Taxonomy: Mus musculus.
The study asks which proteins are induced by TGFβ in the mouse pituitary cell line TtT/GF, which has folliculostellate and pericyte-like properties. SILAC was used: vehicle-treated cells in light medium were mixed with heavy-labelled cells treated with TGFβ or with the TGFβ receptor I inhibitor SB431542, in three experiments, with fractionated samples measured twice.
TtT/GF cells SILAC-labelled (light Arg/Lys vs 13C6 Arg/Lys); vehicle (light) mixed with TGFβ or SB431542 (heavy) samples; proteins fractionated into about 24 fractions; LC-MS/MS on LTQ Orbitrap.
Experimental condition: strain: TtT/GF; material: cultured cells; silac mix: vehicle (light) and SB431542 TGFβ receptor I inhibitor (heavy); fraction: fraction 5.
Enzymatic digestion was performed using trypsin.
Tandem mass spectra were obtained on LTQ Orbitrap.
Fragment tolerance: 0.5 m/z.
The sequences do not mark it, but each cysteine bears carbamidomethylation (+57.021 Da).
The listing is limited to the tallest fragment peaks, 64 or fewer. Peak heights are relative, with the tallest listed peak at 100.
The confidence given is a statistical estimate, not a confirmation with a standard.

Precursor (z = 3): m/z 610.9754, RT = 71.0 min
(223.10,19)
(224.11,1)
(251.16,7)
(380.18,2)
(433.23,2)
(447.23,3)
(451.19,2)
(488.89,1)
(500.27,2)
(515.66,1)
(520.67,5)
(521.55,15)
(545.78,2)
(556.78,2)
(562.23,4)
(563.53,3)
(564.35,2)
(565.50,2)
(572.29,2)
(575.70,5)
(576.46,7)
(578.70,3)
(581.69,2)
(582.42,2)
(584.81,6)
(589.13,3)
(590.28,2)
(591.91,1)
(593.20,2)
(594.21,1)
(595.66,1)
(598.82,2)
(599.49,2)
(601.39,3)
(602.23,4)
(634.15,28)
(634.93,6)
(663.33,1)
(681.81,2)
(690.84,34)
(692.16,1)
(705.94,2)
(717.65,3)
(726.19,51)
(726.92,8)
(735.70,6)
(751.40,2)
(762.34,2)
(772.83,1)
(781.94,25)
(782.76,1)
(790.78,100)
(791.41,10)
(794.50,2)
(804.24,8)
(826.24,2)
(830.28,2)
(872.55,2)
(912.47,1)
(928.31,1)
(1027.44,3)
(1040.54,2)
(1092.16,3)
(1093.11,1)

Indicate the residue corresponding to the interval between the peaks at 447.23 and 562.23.
The gap equals 115.00 and corresponds to aspartate (D), which has a residue mass of 115.03.

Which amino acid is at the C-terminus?
Arginine, symbol R.

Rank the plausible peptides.
SYEALVQHVIEDHER[Label:13C(6)] (near certain)

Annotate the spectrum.
y3 +HER[Label:13C(6)] (447.23), y4 +D (562.23), y6 +IE (804.24), y8^2 +HV (520.67), y9^2 +Q (584.81), y10^2 +V (634.15), y11^2 +L (690.84), y12^2 +A (726.19), y13^2 +E (790.78), b2 +SY (251.16), b3 +E (380.18), b7 (791.41), b9 +HV (1027.44), y13-H2O^2 (781.94), y13-H2O^3 (521.55), b4-H2O (433.23), a2 (223.10)

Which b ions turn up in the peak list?
b2, b3, b7 and b9.

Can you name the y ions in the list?
y3, y4, y6, y8, y9, y10, y11, y12 and y13.

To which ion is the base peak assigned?
The peak at m/z 790.78 is assigned to y13^2, which represents the last 13 residues (EALVQHVIEDHER), charge 2+.

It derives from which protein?
Activity-dependent neuroprotector homeobox protein (Adnp, Q9Z103), residues 232 to 246.